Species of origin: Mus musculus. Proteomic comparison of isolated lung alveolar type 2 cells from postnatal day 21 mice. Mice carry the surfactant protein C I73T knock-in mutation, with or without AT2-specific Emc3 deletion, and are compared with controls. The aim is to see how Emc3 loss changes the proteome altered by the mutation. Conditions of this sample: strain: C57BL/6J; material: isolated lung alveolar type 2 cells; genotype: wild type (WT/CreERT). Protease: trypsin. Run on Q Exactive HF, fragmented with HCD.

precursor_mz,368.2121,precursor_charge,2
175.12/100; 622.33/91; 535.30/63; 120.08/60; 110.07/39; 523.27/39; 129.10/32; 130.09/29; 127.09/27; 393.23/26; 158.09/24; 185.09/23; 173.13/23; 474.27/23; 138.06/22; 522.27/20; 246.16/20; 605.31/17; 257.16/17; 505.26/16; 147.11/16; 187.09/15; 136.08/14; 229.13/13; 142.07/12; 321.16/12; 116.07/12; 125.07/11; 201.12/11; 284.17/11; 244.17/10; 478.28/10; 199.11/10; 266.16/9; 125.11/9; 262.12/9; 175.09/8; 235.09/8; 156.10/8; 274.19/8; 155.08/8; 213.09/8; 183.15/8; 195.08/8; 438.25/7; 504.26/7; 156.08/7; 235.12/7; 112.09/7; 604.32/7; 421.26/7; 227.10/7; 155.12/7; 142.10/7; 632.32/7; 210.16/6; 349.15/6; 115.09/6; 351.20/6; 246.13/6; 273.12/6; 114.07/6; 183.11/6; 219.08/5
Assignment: LSGGFVR (99%)
Modifications: none
Molecular formula: C33H54N10O9
Precursor mass error: +2.9 ppm
Backbone bonds with an ion: 6 of 6
Source protein: Oxygen-regulated protein 1 (Rp1, A0A140LHJ6)
Order not fixed by the main ion series: none
Fragment ions: imm. R-NH3 112.09; imm. F 120.08; y1-NH3 158.09; a2 173.13; y1 175.12; b2-H2O 183.11; b2 201.12; y2-NH3 257.16; internal GGF 262.12; y2 274.19; internal SGGF 349.15; y3 421.26; y4 478.28; y5 535.30; y6-H2O 604.32; y6-NH3 605.31; y6 622.33